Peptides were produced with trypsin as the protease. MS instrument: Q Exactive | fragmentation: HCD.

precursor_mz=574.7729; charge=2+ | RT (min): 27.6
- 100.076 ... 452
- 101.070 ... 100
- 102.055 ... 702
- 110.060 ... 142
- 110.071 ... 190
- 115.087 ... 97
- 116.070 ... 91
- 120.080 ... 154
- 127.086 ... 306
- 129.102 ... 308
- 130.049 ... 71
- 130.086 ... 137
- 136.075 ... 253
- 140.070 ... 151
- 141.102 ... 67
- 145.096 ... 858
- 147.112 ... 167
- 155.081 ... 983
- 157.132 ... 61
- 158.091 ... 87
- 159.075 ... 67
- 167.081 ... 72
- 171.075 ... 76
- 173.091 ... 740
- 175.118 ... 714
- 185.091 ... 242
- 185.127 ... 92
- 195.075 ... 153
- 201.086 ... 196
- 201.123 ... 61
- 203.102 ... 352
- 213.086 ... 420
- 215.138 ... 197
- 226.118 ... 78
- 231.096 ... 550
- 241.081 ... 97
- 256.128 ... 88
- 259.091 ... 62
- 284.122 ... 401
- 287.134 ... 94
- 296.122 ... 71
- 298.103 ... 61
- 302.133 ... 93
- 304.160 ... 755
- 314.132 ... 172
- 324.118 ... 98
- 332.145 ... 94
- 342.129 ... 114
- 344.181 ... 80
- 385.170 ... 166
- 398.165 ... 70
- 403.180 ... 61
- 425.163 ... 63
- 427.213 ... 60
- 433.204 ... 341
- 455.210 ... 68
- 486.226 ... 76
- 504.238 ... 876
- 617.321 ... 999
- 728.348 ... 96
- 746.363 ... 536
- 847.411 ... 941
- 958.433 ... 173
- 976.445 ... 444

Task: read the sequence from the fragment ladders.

Charge 2+ and m/z 574.7729 put the neutral mass of the precursor at 1147.531 Da.

y ladder, starting at 19.018 for water plus a proton, read from the C-terminus:
y1 175.118: +156.100 = R
y2 304.160: +129.042 = E
y3 433.204: +129.044 = E
y4 504.238: +71.034 = A
y5 617.321: +113.083 = L/I
y6 746.363: +129.042 = E
y7 847.411: +101.048 = T
y8 976.445: +129.034 = E
Remaining mass between the last y ion and MH+: 172.09 = maybe A + T; order not shown

b fragments, read from the N-terminus, starting with one proton (1.007):
b2 173.091: +172.084 = maybe A + T; order not shown
b3 302.133: +129.042 = E
b4 403.180: +101.047 = T

These singly charged ions give only part of the sequence: [172.084 Da]ETELAEER. L = Leu or Ile.

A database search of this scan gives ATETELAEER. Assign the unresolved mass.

172.084 = AT (calculated 172.085)
Calculated mass 1147.536 Da; observed 1147.531 Da.

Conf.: 99%
Ions assigned:
* 617.321 = y5
* 155.081 = b2-H2O
* 847.411 = y7
* 504.238 = y4
* 145.096 = a2
* 304.160 = y2
* 173.091 = b2
* 175.118 = y1
* 102.055 = E immonium
* 231.096 = internal TE
* 746.363 = y6
* 976.445 = y8
* 213.086 = internal TE-H2O
* 284.122 = b3-H2O
* 203.102 = internal TE-CO
* 433.204 = y3
* 201.086 = internal AE
* 958.433 = y8-H2O
* 314.132 = internal TET-H2O
* 385.170 = b4-H2O
* 241.081 = internal EE-H2O
* 728.348 = y6-H2O
* 332.145 = internal TET
* 287.134 = y2-NH3
* 302.133 = b3
* 185.127 = internal LA
* 158.091 = y1-NH3
* 344.181 = internal TEL
* 486.226 = y4-H2O
* 259.091 = internal EE
* 157.132 = internal LA-CO
* 403.180 = b4